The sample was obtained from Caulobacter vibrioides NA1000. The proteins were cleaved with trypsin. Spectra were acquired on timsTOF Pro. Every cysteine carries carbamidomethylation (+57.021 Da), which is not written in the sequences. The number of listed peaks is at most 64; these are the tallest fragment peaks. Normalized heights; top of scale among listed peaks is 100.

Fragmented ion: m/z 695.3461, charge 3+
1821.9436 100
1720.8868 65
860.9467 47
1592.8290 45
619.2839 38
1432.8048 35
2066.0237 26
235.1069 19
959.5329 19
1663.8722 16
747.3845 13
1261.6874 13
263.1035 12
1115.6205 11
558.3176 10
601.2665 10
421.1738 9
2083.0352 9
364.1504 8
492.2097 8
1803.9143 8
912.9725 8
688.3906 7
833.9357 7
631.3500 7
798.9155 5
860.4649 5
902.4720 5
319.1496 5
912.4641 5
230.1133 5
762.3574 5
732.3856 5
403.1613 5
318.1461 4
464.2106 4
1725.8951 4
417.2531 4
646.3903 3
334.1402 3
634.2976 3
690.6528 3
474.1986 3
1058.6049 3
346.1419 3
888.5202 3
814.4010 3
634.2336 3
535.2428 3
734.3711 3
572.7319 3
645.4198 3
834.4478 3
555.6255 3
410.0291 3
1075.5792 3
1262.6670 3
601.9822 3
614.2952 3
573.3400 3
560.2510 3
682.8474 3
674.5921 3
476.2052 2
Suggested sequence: DFTGACGLFGVVLKPCSQK
Probability: 0.99
Next best: n/a
Modifications: only the fixed ones
Chemical formula: C92H146N24O27S2
Calculated monoisotopic mass: 2083.0231 Da
Precursor error: -3.2 ppm
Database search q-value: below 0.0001
Taxon: Caulobacter vibrioides
Neutral mass: 2083.016 Da
Order taken from the database: D1-F2, L8-F9, P15-K19
Fragment matches:
1821.9436 100 (y17)
1720.8868 65 (y16)
860.9467 47 (y16^2)
1592.8290 45 (y14)
619.2839 38 (y5)
1432.8048 35 (y13)
2066.0237 26 (unknown)
235.1069 19 (a2)
959.5329 19 (y8)
1663.8722 16 (y15)
747.3845 13 (y6)
1261.6874 13 (unknown)
263.1035 12 (b2)
1115.6205 11 (y10)
558.3176 10 (y10^2)
601.2665 10 (unknown)
421.1738 9 (b4)
2083.0352 9 (unknown)
364.1504 8 (b3)
492.2097 8 (b5)
1803.9143 8 (y17-18)
912.9725 8 (unknown)
688.3906 7 (y12^2)
833.9357 7 (unknown)
631.3500 7 (unknown)
798.9155 5 (unknown)
860.4649 5 (y7)
902.4720 5 (y17-18^2)
319.1496 5 (unknown)
912.4641 5 (unknown)
230.1133 5 (TGA internal)
762.3574 5 (unknown)
732.3856 5 (unknown)
403.1613 5 (b4-18)
318.1461 4 (unknown)
464.2106 4 (unknown)
1725.8951 4 (unknown)
417.2531 4 (LFGV internal)
646.3903 3 (unknown)
334.1402 3 (unknown)
634.2976 3 (unknown)
690.6528 3 (unknown)
474.1986 3 (b5-18)
1058.6049 3 (y9)
346.1419 3 (b3-18)
888.5202 3 (unknown)
814.4010 3 (unknown)
634.2336 3 (b6-18)
535.2428 3 (unknown)
734.3711 3 (unknown)
572.7319 3 (unknown)
645.4198 3 (unknown)
834.4478 3 (unknown)
555.6255 3 (unknown)
410.0291 3 (unknown)
1075.5792 3 (unknown)
1262.6670 3 (unknown)
601.9822 3 (unknown)
614.2952 3 (unknown)
573.3400 3 (unknown)
560.2510 3 (unknown)
682.8474 3 (unknown)
674.5921 3 (unknown)
476.2052 2 (unknown)